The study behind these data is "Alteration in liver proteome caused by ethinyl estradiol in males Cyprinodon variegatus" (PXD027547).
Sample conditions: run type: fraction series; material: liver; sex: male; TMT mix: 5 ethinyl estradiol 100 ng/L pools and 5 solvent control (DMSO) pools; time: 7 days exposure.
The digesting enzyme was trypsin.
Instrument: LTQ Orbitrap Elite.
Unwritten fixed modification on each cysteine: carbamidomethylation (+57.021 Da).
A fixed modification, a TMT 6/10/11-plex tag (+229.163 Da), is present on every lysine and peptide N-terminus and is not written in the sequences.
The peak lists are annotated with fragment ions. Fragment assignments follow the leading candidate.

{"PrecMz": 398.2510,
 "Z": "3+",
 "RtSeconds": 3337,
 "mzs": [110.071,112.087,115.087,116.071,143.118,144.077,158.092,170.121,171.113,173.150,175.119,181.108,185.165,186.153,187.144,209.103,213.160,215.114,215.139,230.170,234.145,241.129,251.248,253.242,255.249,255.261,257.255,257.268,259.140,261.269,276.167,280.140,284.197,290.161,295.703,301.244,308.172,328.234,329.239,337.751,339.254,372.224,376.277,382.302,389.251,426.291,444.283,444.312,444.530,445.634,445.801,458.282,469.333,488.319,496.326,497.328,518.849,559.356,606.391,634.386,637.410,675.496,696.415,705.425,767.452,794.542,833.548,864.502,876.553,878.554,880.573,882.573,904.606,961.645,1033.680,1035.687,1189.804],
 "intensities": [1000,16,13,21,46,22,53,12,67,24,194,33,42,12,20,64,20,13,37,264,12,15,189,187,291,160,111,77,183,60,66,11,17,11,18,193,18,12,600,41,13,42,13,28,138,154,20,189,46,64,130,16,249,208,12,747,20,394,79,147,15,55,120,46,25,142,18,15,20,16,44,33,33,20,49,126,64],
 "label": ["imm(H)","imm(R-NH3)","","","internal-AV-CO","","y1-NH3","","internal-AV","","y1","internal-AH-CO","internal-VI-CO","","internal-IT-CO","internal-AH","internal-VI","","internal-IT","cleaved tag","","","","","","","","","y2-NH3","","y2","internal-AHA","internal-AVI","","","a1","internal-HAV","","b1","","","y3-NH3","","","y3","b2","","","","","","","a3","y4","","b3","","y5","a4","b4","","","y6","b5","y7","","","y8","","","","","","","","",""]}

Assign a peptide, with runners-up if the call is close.
1) VPAHAVITR (0.99)

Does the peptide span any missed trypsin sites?
No.

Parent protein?
Serotransferrin (A0A3Q2DRA0), residues 253 to 261.

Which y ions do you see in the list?
y1, y2, y3, y4, y5, y6, y7 and y8.